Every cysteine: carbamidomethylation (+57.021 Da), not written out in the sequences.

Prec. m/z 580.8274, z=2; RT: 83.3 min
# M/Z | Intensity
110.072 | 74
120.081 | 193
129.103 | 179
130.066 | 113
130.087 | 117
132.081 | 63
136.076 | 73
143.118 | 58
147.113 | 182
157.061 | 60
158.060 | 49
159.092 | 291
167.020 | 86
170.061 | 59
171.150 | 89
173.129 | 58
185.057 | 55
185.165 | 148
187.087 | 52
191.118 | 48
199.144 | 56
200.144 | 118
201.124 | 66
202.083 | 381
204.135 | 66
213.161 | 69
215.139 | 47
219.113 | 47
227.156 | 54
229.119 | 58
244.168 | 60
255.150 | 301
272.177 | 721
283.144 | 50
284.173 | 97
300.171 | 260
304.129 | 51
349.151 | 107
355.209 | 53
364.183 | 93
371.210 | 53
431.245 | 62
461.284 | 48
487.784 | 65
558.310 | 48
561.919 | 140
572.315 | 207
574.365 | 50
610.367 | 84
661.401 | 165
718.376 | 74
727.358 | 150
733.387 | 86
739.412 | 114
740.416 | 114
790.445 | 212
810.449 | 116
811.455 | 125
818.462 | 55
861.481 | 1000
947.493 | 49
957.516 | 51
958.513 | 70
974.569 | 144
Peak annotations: 861.481 [y8] | 272.177 [a2] | 159.092 [immonium W] | 300.171 [b2] | 790.445 [y7] | 572.315 [precursor-NH3^2] | 147.113 [y1] | 129.103 [y1-H2O] | 661.401 [y6] | 974.569 [y9] | 130.087 [y1-NH3] | 201.124 [int. SI] | 204.135 [y2] | 487.784 [y9^2] | 431.245 [y8^2] | 173.129 [int. SI-CO] | 371.210 [b3] | 957.516 [b8] | 574.365 [y5] | 461.284 [y4]
Peptide matches:
#1 WLAESIRTGK: secure
PTMs: none; Monoisotopic mass: 1159.6350 Da; Error: +4.6 ppm; Share of listed intensity explained: 49%; Bond coverage: 8 of 9; Neutral mass: 1159.640 Da; Residues whose order the peaks leave open: R7-T8

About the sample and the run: The material is from Homo sapiens. Recorded for this sample: material: colorectal tissue, microdissected cells (FFPE); clinical group: normal mucosa. Digestion enzyme: trypsin. Peptide fragmentation: HCD.